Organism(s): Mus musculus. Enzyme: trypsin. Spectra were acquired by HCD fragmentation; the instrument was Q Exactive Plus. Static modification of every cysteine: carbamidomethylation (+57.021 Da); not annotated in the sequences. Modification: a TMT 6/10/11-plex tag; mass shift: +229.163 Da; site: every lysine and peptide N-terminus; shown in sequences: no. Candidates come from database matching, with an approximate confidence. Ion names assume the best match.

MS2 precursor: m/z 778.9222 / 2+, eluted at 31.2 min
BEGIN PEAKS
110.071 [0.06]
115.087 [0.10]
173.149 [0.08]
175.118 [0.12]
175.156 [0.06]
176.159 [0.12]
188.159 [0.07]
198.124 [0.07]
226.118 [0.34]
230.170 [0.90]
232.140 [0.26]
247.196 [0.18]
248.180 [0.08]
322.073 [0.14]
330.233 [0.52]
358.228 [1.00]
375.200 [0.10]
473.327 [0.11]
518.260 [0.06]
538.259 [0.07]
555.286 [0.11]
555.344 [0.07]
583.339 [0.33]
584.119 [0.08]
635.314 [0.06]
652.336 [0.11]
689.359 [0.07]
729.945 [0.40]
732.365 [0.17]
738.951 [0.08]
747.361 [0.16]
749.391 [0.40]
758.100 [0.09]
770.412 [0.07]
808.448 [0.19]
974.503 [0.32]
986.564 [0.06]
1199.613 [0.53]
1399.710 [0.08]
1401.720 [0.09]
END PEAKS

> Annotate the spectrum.
175.118 = y(1) +R | 232.140 = y(2) +G | 555.286 = y(5) +PPE | 652.336 = y(6) +P | 749.391 = y(7) +P | 375.200 = y(7)(2+) | 974.503 = y(9) +PQ | 1199.613 = y(11) +PQ | 358.228 = b(1) +Q | 583.339 = b(3) +PQ | 808.448 = b(5) +PQ | 538.259 = y(5)-NH3 | 635.314 = y(6)-NH3 | 732.365 = y(7)-NH3 | 330.233 = a(1) | 555.344 = a(3) | 770.412 = precursor-NH3(2+) | 198.124 = internal PQ-CO | 226.118 = internal PQ | 518.260 = internal PPPPE | 230.170 = cleaved tag

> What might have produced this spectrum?
* QPQPQPPPPEGR | 0.99

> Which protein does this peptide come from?
Methionine--tRNA ligase, cytoplasmic (Mars1, Q68FL6), residues 205 to 216.